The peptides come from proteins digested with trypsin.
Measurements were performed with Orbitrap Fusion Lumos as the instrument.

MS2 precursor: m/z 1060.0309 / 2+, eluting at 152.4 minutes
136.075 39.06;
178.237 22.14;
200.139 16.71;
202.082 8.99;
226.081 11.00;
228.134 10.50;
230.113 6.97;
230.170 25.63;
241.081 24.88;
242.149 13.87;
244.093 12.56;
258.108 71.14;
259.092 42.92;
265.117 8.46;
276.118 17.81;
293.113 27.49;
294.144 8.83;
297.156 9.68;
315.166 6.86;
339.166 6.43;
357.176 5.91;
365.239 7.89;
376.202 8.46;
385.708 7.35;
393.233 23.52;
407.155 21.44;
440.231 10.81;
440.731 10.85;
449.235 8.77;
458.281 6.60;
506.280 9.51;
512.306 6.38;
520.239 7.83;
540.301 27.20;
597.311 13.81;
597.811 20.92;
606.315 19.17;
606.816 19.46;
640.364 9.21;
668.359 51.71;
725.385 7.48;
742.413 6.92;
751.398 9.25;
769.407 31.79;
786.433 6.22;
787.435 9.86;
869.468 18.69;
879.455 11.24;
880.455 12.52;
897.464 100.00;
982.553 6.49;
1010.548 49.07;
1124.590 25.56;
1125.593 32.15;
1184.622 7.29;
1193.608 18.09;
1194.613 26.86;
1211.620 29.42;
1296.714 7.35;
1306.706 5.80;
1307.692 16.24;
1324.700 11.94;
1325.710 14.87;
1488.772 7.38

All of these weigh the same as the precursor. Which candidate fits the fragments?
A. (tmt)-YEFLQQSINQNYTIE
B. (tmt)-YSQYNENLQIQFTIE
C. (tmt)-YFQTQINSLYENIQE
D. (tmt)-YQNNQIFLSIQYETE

Option C. Matched b and y ions per candidate: 2 for A, 1 for B, 10 for C and 1 for D.

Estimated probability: 99%
Fragment ions: 136.075 immonium Y, 200.139 internal IN-CO, 202.082 internal NS, 226.081 internal EN-H2O, 228.134 internal IN, 230.113 internal QT, 230.170 cleaved tag, 242.149 internal QI, 244.093 internal EN, 258.108 y2-H2O, 259.092 y2-NH3, 265.117 internal YE-CO, 276.118 y2, 293.113 internal YE, 297.156 internal INS-H2O, 315.166 internal INS, 339.166 internal ENI-H2O, 357.176 internal ENI, 365.239 a1, 393.233 b1, 407.155 internal YEN, 512.306 a2, 520.239 internal LYEN, 540.301 b2, 640.364 a3, 668.359 b3, 751.398 b4-H2O, 769.407 b4, 869.468 a5, 879.455 b5-H2O, 880.455 b5-H2O isotope, 897.464 b5, 982.553 a6, 1010.548 b6, 1124.590 b7, 1125.593 b7 isotope, 1193.608 b8-H2O, 1211.620 b8, 1296.714 a9, 1306.706 b9-H2O, 1324.700 b9, 1325.710 b9 isotope